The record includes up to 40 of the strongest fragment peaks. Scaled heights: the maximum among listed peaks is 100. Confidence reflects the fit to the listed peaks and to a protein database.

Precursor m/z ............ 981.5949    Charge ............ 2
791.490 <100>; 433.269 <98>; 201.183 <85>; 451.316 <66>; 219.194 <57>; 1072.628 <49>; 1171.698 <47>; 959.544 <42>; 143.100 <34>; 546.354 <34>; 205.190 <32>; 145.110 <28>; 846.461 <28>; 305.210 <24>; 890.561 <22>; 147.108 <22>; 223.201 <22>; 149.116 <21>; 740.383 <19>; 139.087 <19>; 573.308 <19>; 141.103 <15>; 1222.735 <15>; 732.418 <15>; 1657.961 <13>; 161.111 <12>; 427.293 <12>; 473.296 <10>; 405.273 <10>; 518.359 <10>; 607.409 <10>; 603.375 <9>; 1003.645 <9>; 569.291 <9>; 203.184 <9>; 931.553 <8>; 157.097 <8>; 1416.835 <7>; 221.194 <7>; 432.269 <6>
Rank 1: (itraq8)-QIGENLIVPSGVK(itraq8) (99%)
Mods: an iTRAQ 8-plex tag on the N-terminus and an iTRAQ 8-plex tag on K13
Monoisotopic mass: 1961.1771 Da
Species: Acanthochromis polyacanthus
Order not shown by the fragments: P9-S10, G11-V12
Fragment annotation: int. GV = 157.097; whole tag = 305.210; a1 = 405.273; b1 = 433.269; y1 = 451.316; a2 = 518.359; b2 = 546.354; b3 = 603.375; y3 = 607.409; b4 = 732.418; y5 = 791.490; b5 = 846.461; y6 = 890.561; a6 = 931.553; b6 = 959.544; y7 = 1003.645; b7 = 1072.628; b8 = 1171.698; y11 = 1416.835

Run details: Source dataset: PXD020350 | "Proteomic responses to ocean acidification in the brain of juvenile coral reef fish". The sample analysed here came from Acanthochromis polyacanthus. The protein sample was treated with trypsin for digestion. MS/MS acquired on Q Exactive HF.